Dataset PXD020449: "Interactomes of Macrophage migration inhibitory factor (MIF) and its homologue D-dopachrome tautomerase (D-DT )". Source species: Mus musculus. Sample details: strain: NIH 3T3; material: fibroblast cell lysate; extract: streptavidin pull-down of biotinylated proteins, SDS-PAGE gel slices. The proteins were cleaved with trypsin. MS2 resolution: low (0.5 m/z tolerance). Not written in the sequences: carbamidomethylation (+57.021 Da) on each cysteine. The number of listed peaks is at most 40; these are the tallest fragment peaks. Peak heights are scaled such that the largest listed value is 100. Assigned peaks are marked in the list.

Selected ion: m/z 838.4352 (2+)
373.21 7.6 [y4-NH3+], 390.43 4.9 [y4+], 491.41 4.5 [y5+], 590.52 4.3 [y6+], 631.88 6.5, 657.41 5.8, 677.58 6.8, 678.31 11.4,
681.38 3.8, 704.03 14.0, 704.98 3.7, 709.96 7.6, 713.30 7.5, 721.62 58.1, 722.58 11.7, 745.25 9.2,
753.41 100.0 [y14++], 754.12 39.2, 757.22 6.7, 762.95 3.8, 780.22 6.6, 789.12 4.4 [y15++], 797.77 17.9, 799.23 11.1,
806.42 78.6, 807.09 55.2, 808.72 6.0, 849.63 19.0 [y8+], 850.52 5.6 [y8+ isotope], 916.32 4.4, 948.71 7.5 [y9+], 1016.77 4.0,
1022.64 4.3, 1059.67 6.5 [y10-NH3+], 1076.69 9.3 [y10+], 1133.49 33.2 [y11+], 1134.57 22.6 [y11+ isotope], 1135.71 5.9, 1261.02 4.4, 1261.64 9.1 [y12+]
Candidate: VAPM[Oxidation]KGQVCVVTGASR [0.99]
Molecular formula: C69H122N22O22S2
Theoretical neutral mass: 1674.8545 Da
Precursor error: +0.8 ppm
Matched intensity: 38%
Bond coverage: 10 of 15
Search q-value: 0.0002
Species: Mus musculus